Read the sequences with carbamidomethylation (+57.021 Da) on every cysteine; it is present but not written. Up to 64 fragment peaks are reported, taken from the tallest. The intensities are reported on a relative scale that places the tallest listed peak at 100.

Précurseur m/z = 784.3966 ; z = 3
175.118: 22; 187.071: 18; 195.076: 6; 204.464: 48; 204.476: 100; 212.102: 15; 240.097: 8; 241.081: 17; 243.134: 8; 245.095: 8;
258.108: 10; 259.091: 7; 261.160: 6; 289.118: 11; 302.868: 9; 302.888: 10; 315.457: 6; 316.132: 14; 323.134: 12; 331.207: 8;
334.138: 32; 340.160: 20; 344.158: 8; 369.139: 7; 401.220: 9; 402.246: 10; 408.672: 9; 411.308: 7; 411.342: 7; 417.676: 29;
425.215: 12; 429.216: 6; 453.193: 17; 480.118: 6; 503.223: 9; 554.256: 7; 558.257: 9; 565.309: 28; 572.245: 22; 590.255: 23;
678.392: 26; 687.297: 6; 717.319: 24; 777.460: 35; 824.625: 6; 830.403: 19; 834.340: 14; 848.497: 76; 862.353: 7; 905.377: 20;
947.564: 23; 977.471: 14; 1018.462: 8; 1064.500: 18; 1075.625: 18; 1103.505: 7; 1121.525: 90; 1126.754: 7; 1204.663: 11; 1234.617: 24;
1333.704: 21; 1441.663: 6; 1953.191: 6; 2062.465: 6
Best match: [+26.0157]-QGQYSPM[+15.9949]AIEEQVAVIYAGVR
Probability: 0.85
Mods: an acetaldehyde adduct on the N-terminus and oxidation on M7
Explained intensity: 42%
Bond coverage: 17 of 20
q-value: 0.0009
Source protein: ATP synthase F(1) complex subunit alpha, mitochondrial (Atp5f1a, Q03265)
Position in protein: 473-493
Stretches of unproven order: Q1-G2, P6-M7, G19-V20
Labelled peaks: y8 = 848.497, y7 = 777.460, y5 = 565.309, y6 = 678.392, b5 = 590.255, y9 = 947.564, b5-H2O = 572.245, y1 = 175.118, y12 = 1333.704, b3 = 340.160, b8 = 905.377, y10 = 1075.625, b2 = 212.102, internal PM[+15.9949]A = 316.132, b7 = 834.340, b3-NH3 = 323.134, y11 = 1204.663, y4 = 402.246, internal PM[+15.9949]AIE = 558.257, b4 = 503.223, b9 = 1018.462, y3 = 331.207, internal PM[+15.9949]AI = 429.216, b2-NH3 = 195.076, internal PM[+15.9949]AIEE = 687.297

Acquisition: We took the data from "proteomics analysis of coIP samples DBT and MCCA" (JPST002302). The sample comes from Mus musculus. Conditions of this sample: genotype: wild type; treatment: IgG control pull-down. The peptides come from proteins digested with trypsin. Acquisition details: instrument Q Exactive, fragmentation HCD.